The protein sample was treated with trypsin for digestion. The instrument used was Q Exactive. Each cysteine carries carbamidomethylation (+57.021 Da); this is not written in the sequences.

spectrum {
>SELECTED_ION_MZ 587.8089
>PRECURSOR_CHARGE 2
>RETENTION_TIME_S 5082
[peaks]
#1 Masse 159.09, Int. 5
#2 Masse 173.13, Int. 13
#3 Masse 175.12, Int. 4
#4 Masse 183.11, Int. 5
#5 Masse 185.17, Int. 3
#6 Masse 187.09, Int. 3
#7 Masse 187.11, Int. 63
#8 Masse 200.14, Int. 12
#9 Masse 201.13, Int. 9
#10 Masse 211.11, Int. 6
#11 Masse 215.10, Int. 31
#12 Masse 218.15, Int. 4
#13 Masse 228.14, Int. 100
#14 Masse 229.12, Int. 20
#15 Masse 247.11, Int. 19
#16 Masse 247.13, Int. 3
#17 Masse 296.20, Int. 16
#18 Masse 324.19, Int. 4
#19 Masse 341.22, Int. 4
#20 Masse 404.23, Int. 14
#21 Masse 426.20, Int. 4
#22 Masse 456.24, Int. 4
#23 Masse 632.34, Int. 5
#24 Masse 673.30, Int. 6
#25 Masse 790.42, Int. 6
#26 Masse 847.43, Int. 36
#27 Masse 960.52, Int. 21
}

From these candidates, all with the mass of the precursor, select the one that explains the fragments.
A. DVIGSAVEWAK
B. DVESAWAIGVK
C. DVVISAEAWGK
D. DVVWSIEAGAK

The answer is A. Series b and y, matched ions: 7 for A, 2 for B, 2 for C and 3 for D.

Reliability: high, 99%
Identified fragments:
  159.09 W immonium
  187.11 a2
  200.14 y2-H2O
  201.13 y2-NH3
  211.11 int(VE-H2O)
  215.10 b2
  218.15 y2
  229.12 int(VE)
  404.23 y3
  632.34 y5
  790.42 y7
  847.43 y8
  960.52 y9